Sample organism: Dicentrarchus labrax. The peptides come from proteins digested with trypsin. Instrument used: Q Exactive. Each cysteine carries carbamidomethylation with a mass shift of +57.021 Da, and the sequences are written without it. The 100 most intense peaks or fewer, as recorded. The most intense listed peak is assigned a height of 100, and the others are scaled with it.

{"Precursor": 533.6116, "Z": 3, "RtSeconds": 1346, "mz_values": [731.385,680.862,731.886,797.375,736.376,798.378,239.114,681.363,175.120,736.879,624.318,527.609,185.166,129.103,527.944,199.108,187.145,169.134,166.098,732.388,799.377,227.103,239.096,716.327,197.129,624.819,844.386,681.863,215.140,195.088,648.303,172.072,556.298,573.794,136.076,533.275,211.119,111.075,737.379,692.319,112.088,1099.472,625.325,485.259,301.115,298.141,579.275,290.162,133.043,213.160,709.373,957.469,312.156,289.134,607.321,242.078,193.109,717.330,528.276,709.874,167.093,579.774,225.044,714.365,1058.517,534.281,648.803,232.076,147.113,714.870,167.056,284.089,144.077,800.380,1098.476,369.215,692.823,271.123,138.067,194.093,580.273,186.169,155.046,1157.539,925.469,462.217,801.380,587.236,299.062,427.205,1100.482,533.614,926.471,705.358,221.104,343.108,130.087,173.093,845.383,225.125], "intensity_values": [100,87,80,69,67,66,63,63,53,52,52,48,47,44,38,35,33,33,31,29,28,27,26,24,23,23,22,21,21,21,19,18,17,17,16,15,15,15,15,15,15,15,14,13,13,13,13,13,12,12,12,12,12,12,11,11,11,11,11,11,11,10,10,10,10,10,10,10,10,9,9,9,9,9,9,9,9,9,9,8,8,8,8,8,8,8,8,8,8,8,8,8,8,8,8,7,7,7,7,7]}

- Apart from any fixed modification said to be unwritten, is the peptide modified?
  Negative.

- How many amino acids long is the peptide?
  Number of residues: 14.

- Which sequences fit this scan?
  HTITATLQCAGNRR [0.99]

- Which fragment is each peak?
  R-NH3 immonium at 112.09 | C(cam) immonium at 133.04 | y(1)+ at 175.12 | a(2)+ at 211.12 | b(2)-H2O+ at 221.10 | b(2)+ at 239.11 | y(4)-NH3+ at 485.26 | precursor-H2O+++ at 527.61 | precursor-H2O+++ isotope at 527.94 | precursor-H2O+++ 2nd isotope at 528.28 | precursor+++ at 533.61 | y(5)-NH3+ at 556.30 | y(10)++ at 573.79 | b(6)-H2O+ at 607.32 | y(11)++ at 624.32 | y(11)++ isotope at 624.82 | y(11)++ 2nd isotope at 625.33 | y(12)++ at 680.86 | y(12)++ isotope at 681.36 | y(12)++ 2nd isotope at 681.86 | y(6)-NH3+ at 716.33 | y(6)-NH3+ isotope at 717.33 | y(13)++ at 731.39 | y(13)++ isotope at 731.89 | y(13)++ 2nd isotope at 732.39 | y(7)-NH3+ at 844.39 | y(7)-NH3+ isotope at 845.38 | y(8)-NH3+ at 957.47 | y(9)-NH3+ at 1058.52

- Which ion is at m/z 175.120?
  mz=175.120; ion=y(1)+; description=the last residue (R), charge 1+